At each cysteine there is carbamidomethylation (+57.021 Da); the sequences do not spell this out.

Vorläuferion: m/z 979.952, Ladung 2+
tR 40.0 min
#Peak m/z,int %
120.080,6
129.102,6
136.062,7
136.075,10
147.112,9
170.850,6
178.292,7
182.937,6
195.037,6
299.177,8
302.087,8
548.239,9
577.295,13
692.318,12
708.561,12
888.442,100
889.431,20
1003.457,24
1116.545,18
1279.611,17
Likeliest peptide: LSDNYSYIDPVDGSQASK, good
Modifications: none; Calculated monoisotopic mass: 1957.8905 Da; Share of listed intensity explained: 69%; Backbone bonds with an ion: 7 of 17; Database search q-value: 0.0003; Source protein: phosphoglucomutase (alpha-D-glucose-1,6-bisphosphate-dependent) (411897, A0A7M7TF99); Species: Apis mellifera; Neutral mass: 1957.889 Da
What each peak is:
| m/z | ion |
|---|---|
| 129.102 | y(1)-H2O |
| 136.075 | Imm-Y |
| 147.112 | y(1) |
| 577.295 | y(6) |
| 692.318 | y(7) |
| 888.442 | y(9) |
| 1003.457 | y(10) |
| 1116.545 | y(11) |
| 1279.611 | y(12) |

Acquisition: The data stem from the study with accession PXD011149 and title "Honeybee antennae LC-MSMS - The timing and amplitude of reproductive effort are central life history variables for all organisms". The sample was obtained from Apis mellifera. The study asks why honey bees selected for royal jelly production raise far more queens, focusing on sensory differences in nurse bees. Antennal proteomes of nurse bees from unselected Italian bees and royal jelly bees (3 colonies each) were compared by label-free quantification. For digestion, trypsin was used. The measurements were made on Q Exactive.